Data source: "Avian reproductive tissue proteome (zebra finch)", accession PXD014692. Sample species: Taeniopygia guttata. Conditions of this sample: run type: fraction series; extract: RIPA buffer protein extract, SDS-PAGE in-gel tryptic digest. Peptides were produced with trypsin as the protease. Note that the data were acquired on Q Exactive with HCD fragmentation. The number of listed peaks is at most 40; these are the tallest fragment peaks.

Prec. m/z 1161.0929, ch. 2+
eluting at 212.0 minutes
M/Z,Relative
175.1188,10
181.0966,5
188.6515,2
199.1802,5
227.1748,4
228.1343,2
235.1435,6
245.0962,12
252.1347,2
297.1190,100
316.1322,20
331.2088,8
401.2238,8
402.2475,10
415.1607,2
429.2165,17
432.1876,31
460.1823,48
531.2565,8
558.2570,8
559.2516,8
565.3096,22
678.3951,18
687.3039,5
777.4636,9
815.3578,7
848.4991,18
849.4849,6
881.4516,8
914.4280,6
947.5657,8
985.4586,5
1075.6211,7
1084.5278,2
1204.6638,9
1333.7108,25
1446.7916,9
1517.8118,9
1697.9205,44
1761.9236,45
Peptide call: QGQYVPMAIEEQVAVIYAGVR (prob. 0.90)
Formula: C104H165N27O31S
Mass error: -7.5 ppm
Share of listed intensity explained: 55%
Cleavages seen: 13 of 20
Neutral mass: 2320.171 Da
Peak labels:
175.1188,y1
228.1343,QV internal
297.1190,b3-NH3
331.2088,y3
402.2475,y4
460.1823,b4-NH3
559.2516,b5-NH3
565.3096,y5
678.3951,y6
777.4636,y7
848.4991,y8
947.5657,y9
1075.6211,y10
1204.6638,y11
1333.7108,y12
1446.7916,y13
1517.8118,y14